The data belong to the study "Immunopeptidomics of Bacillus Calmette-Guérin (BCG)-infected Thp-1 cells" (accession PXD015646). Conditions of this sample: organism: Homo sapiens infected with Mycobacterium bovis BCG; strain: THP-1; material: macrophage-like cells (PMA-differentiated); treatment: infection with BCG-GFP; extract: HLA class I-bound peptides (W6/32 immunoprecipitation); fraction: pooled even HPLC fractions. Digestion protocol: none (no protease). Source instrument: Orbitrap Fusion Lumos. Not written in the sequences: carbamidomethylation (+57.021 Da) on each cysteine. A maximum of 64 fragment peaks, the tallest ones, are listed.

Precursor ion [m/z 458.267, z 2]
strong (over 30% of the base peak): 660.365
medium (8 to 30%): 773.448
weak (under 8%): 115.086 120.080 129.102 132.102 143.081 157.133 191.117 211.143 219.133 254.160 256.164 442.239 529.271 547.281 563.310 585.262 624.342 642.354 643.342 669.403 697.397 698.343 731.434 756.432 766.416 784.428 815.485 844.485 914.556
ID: AALPRSTSL (prob. 99%)
Calculated mass: 914.5185 Da
Intensity explained: 87%
Bond coverage: 6 of 8
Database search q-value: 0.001
Protein match: TBC1 domain family member 9 (TBC1D9, Q6ZT07)
Protein positions: 1197-1205
Measured neutral mass: 914.519 Da
Peaks accounted for:
132.102 y1
219.133 y2
563.310 y5
660.365 y6
773.448 y7
844.485 y8
143.081 b2
256.164 b3
697.397 b7
784.428 b8
642.354 y6-H2O
643.342 y6-NH3
766.416 b8-H2O
115.086 a2
669.403 a7
756.432 a8
211.143 LP internal
254.160 PR internal
442.239 PRST internal
529.271 PRSTS internal